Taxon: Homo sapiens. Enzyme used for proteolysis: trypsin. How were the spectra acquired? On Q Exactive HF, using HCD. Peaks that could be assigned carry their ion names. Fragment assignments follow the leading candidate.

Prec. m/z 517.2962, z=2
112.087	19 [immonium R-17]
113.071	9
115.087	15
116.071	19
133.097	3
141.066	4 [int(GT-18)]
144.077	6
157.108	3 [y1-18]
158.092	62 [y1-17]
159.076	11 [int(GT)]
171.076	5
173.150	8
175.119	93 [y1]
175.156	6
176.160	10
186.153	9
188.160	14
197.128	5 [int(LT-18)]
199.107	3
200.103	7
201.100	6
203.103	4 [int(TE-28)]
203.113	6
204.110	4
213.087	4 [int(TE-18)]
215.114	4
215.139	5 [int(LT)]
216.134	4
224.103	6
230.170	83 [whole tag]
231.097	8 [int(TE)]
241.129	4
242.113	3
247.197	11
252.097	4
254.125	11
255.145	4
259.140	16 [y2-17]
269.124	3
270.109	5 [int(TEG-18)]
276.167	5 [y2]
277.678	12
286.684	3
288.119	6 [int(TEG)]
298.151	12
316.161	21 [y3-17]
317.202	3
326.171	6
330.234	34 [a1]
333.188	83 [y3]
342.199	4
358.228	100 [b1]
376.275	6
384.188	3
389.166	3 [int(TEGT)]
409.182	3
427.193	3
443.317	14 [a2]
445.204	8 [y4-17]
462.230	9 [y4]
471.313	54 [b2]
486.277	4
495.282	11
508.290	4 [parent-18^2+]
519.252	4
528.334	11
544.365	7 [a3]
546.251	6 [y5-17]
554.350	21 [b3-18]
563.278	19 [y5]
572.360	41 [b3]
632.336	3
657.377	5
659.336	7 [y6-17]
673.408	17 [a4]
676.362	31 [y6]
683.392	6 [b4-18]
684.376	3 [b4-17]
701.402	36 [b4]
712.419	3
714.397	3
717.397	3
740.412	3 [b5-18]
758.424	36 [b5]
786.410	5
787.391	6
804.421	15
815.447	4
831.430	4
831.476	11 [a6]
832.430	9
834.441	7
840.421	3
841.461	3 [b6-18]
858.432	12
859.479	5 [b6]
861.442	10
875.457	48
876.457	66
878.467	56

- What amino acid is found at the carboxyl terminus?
  Arginine, R.

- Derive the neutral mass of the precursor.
  1032.578 Da, from (m/z − 1.00728) × 2.

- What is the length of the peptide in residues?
  Residues: 7.

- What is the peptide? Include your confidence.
  [+229.1629]-QLTEGTR
Confidence in the match: confident, 99%

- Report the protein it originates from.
  Myc box-dependent-interacting protein 1 (BIN1, O00499), residues 54 to 60.

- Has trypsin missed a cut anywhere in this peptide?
  Zero.

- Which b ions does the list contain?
  b1, b2, b3, b4, b5 and b6.

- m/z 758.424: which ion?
  The peak at m/z 758.424 is the ion b5, which here means the first 5 residues (QLTEG), charge 1+.